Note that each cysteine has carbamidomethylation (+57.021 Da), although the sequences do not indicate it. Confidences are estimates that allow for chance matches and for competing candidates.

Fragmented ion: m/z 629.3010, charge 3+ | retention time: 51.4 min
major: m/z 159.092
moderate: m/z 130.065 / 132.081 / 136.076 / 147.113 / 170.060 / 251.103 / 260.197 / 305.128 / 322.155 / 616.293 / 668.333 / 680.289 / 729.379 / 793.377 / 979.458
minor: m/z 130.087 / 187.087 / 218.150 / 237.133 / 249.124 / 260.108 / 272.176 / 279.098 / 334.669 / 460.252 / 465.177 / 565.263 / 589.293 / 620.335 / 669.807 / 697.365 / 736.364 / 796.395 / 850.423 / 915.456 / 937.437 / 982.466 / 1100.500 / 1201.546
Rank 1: WYVVHTYSNFENQAK, secure, 99%
Modified residues: none
Theoretical neutral mass: 1884.8795 Da
Error: +0.9 ppm
Share of listed intensity explained: 39%
Cleavages seen: 9 of 14
Protein match: Transcription termination/antitermination protein NusG (nusG, Q1D7U8)
Position in protein: 5-19
Species: Myxococcus xanthus
Precursor neutral mass: 1884.881 Da
Order taken from the database: W1-V4, S8-N9, N12-Q13
Fragment ions: y1 147.11; y2 218.15; y4 460.25; y5 589.29; y6 736.36; y8 937.44; y9 1100.50; y10 1201.55; y11++ 669.81; y1-NH3 130.09; a2 322.16; immonium Y 136.08; immonium W 159.09

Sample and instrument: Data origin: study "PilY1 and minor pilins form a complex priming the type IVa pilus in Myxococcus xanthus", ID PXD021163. This one is from Myxococcus xanthus DK 1622. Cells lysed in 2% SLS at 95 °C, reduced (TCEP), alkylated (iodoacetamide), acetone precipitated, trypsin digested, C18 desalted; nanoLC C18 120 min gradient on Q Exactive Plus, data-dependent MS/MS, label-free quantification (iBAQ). Conditions of this sample: strain: DK1622 derivative. The enzyme used for digestion was trypsin.